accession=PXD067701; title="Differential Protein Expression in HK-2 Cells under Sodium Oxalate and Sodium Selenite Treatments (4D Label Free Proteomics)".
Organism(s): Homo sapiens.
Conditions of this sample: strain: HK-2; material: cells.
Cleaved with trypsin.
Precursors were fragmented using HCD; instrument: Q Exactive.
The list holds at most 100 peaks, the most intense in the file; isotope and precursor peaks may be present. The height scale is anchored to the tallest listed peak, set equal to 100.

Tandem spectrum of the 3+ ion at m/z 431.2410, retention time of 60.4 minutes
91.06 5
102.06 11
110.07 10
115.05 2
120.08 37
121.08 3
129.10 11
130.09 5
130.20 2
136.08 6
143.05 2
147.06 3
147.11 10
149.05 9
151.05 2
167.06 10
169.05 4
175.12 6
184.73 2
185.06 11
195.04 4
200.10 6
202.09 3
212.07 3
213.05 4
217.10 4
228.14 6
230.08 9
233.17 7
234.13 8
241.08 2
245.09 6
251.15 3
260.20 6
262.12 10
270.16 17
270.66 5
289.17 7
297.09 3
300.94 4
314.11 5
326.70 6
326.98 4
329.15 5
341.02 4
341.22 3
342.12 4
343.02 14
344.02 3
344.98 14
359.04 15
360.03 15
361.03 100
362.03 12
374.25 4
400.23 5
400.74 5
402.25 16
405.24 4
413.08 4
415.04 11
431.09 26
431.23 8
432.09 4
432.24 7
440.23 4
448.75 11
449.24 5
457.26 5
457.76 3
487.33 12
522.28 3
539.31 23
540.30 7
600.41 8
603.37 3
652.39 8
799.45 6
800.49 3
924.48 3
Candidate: AQEYEALLNIK
Posterior probability: 90%
Mods: none
Formula: C58H94N14O19
Monoisotopic mass: 1290.6820 Da
Error: +14.8 ppm
Bond coverage: 8 of 10
Protein match: Keratin, type I cytoskeletal 18 (KRT18, P05783)
Location: 360-370
Cleavage: one end was not made by the enzyme
Residues whose order the peaks leave open: A1-Q2, E5-A6
Peak assignments:
y1	147.11
y2	260.20
y3	374.25
y4	487.33
y5	600.41
y7	800.49
b2	200.10
b3	329.15
y1-H2O	129.10
y1-NH3	130.09
imm. E	102.06
imm. Y	136.08